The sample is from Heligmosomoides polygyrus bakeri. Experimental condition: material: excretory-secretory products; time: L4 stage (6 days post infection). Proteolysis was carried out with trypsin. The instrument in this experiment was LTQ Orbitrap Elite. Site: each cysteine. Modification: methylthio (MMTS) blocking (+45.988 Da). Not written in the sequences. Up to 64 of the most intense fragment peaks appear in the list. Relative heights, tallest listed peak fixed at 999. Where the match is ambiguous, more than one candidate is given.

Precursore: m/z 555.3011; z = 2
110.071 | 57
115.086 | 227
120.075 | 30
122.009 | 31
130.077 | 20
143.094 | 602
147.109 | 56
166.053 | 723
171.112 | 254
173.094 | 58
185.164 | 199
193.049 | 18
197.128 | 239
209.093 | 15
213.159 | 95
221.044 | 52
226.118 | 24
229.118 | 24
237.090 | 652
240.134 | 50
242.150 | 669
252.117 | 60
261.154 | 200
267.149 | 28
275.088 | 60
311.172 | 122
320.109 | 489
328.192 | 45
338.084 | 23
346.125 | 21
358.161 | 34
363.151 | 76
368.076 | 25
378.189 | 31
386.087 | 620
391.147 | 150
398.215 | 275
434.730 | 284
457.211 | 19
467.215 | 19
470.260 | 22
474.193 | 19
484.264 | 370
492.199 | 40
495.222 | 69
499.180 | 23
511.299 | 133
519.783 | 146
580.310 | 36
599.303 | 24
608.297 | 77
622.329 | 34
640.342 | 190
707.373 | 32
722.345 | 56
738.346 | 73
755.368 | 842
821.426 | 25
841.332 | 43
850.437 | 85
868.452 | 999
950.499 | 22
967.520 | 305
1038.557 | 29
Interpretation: AAVLDELHNK
Posterior probability: 99%
Modifications: none | Mass error: -0.0 ppm | Bond coverage: 8 of 9 | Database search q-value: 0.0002 | Species: Heligmosomoides polygyrus | Observed mass: 1108.588 Da | Termini: one end was not made by the enzyme
Annotated peaks: y7 at 868.452; y6 at 755.368; b3 at 242.150; y8^2+ at 484.264; y8 at 967.520; y7^2+ at 434.730; y3 at 398.215; internal-AV at 171.112; a2 at 115.086; y2 at 261.154; internal-VL-CO at 185.164; y5 at 640.342; y9^2+ at 519.783; y4 at 511.299; internal-VL at 213.159; y7-H2O at 850.437; y6-NH3 at 738.346; internal-DELH at 495.222; immonium H at 110.071; y5-H2O at 622.329; internal-LDE at 358.161; y6^2+ at 378.189; y9 at 1038.557; internal-LD at 229.118; b6 at 599.303; y8-NH3 at 950.499; b5 at 470.260